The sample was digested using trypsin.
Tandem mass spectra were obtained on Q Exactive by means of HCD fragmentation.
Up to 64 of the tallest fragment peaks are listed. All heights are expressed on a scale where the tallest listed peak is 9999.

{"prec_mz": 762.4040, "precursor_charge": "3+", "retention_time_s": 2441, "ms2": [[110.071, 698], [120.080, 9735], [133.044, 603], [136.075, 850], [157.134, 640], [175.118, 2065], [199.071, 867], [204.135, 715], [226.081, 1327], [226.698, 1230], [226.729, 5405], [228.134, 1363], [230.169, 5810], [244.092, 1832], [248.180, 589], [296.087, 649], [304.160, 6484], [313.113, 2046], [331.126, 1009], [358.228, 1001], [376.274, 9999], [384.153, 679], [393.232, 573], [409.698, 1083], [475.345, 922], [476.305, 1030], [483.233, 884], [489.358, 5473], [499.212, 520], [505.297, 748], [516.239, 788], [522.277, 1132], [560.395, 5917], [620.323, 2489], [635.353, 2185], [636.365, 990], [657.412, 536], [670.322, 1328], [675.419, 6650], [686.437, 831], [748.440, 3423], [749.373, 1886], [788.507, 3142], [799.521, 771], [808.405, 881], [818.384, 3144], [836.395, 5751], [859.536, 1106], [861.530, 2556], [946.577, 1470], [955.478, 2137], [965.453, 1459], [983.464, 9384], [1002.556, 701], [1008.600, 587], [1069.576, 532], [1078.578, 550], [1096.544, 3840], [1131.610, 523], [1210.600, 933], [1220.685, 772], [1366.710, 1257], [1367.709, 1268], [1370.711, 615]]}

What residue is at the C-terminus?
That is lysine (K).

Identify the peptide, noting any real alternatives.
1. [+229.1629]-QFDESFINESAIN[+0.9840]AIK[+229.1629] - 99%

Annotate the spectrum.
376.274 -> y1 | 489.358 -> y2 | 560.395 -> y3 | 675.419 -> y4 | 788.507 -> y5 | 859.536 -> y6 | 946.577 -> y7 | 358.228 -> b1 | 505.297 -> b2 | 620.323 -> b3 | 749.373 -> b4 | 836.395 -> b5 | 983.464 -> b6 | 1096.544 -> b7 | 1210.600 -> b8 | 657.412 -> y4-H2O | 955.478 -> y15-H2O 2+ | 818.384 -> b5-H2O | 965.453 -> b6-H2O | 808.405 -> a5 | 226.081 -> internal-NE-H2O | 228.134 -> internal-IN | 244.092 -> internal-NE | 313.113 -> internal-NES-H2O | 331.126 -> internal-NES | 120.080 -> Imm-F | 230.169 -> tag ion

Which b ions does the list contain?
b1, b2, b3, b4, b5, b6, b7 and b8.

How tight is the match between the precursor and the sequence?
We calculate m/z 762.4070, so the error is -4.0 ppm.

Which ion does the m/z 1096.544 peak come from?
mz=1096.544; ion=b7; description=the first 7 residues (QFDESFI), charge 1+

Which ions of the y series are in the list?
y1, y2, y3, y4, y5, y6 and y7.